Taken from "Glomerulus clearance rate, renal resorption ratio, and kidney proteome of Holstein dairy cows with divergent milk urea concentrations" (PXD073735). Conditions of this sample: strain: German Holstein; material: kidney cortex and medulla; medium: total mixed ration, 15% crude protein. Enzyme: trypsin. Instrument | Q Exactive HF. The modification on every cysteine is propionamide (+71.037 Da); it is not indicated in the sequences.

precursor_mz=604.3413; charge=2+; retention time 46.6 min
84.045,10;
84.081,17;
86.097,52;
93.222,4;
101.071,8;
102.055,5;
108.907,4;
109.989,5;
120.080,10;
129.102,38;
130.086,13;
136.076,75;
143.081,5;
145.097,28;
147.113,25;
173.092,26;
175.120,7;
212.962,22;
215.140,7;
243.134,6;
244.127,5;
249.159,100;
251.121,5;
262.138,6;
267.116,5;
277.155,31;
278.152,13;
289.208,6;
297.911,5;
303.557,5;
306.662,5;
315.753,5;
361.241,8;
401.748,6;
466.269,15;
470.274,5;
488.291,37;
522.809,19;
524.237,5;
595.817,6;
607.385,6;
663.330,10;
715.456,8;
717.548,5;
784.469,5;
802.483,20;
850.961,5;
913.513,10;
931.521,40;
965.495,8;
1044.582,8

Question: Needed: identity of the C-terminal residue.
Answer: Lysine (K)

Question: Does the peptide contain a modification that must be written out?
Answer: No modification to report.

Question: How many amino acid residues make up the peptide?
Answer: The peptide has 10 residues.

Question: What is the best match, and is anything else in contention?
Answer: YLESVKPLMK (99%)

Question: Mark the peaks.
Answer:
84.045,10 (Imm-E-H2O);
84.081,17 (Imm-K-NH3);
86.097,52 (Imm-L/I);
93.222,4 (none);
101.071,8 (none);
102.055,5 (Imm-E);
108.907,4 (none);
109.989,5 (none);
120.080,10 (none);
129.102,38 (y1-H2O);
130.086,13 (y1-NH3);
136.076,75 (Imm-Y);
143.081,5 (none);
145.097,28 (none);
147.113,25 (y1);
173.092,26 (none);
175.120,7 (none);
212.962,22 (none);
215.140,7 (LE-CO internal);
243.134,6 (LE internal);
244.127,5 (none);
249.159,100 (a2);
251.121,5 (none);
262.138,6 (none);
267.116,5 (none);
277.155,31 (b2);
278.152,13 (y2);
289.208,6 (none);
297.911,5 (none);
303.557,5 (none);
306.662,5 (none);
315.753,5 (none);
361.241,8 (none);
401.748,6 (y7++);
466.269,15 (y8++);
470.274,5 (none);
488.291,37 (y4);
522.809,19 (y9++);
524.237,5 (none);
595.817,6 (parent-NH3++);
607.385,6 (none);
663.330,10 (none);
715.456,8 (y6);
717.548,5 (none);
784.469,5 (y7-H2O);
802.483,20 (y7);
850.961,5 (none);
913.513,10 (b8-NH3);
931.521,40 (y8);
965.495,8 (none);
1044.582,8 (none)

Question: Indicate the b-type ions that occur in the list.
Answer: b2.

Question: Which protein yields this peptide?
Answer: Carnitine O-palmitoyltransferase 1, muscle isoform (CPT1A, A0A3Q1M507), residues 186 to 195.

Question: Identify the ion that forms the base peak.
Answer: m/z 249.159: a2, the first 2 residues (YL), charge 1+, minus CO.